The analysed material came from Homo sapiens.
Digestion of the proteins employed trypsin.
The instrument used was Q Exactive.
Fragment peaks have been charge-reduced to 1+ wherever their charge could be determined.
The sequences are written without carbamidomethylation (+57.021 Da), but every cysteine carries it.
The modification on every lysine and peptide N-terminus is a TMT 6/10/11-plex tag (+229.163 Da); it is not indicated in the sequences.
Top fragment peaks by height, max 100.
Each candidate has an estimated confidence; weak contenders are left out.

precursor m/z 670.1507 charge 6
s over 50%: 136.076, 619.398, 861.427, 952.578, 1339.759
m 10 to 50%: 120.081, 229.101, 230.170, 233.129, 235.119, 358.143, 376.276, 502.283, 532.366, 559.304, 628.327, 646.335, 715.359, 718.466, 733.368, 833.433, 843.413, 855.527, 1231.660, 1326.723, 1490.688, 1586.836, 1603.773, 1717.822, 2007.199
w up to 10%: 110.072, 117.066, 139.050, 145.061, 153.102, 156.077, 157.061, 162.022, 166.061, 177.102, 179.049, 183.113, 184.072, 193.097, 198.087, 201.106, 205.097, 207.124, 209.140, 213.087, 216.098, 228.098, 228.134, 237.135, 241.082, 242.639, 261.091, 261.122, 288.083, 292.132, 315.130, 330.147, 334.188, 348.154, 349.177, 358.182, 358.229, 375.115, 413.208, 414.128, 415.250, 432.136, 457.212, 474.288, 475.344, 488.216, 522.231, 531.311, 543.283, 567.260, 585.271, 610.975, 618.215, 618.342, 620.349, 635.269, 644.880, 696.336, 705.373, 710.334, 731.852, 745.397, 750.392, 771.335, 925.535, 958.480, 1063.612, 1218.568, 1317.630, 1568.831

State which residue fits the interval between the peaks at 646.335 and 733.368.
The separation is 87.033, consistent with serine (S) at residue mass 87.032.

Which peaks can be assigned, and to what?
376.276 (y1), 475.344 (y2), 532.366 (y3), 619.398 (y4), 718.466 (y5), 855.527 (y6), 952.578 (y7), 620.349 (y10^2+), 1326.723 (y11), 745.397 (y12^2+), 1586.836 (y13), 358.229 (b1), 415.250 (b2), 502.283 (b3), 559.304 (b4), 646.335 (b5), 733.368 (b6), 861.427 (b7), 958.480 (b8), 1218.568 (b10), 1317.630 (b11), 1063.612 (y8-H2O), 1568.831 (y13-H2O), 628.327 (b5-H2O), 715.359 (b6-H2O), 843.413 (b7-H2O), 474.288 (a3), 531.311 (a4), 618.342 (a5), 705.373 (a6), 833.433 (a7), 117.066 (GS-CO internal), 145.061 (GS internal), 177.102 (GF-CO internal), 198.087 (SQ-H2O internal), 201.106 (PM-CO internal), 205.097 (GF internal), 207.124 (PH-CO internal), 209.140 (HV-CO internal), 213.087 (DP internal), 216.098 (SQ internal), 228.134 (VQ internal), 229.101 (PM internal), 233.129 (PY-CO internal), 235.119 (PH internal), 237.135 (HV internal), 261.091 (ME internal), 261.122 (PY internal), 288.083 (GDD internal), 292.132 (FGS internal), 315.130 (QEG internal), 330.147 (PYS-H2O internal), 334.188 (PHV internal), 348.154 (PYS internal), 358.143 (PME internal), 375.115 (SGDD internal), 457.212 (PMEV internal), 488.216 (MEVQ internal), 585.271 (PMEVQ internal), 635.269 (PYSSAE internal), 110.072 (imm H), 120.081 (imm F), 136.076 (imm Y), 230.170 (intact tag)

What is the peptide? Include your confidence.
QGSGSSQPMEVQEGYGFGSGDDPYSSAEPHVSGVK
ID confidence: secure

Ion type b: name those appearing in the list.
b1, b2, b3, b4, b5, b6, b7, b8, b10 and b11.

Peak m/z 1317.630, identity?
m/z 1317.630 is identified as b11, representing the first 11 residues (QGSGSSQPMEV), charge 1+.

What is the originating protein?
Transcription intermediary factor 1-beta (TRIM28, Q13263), residues 435 to 469.

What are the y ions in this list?
y1, y2, y3, y4, y5, y6, y7, y10, y11, y12 and y13.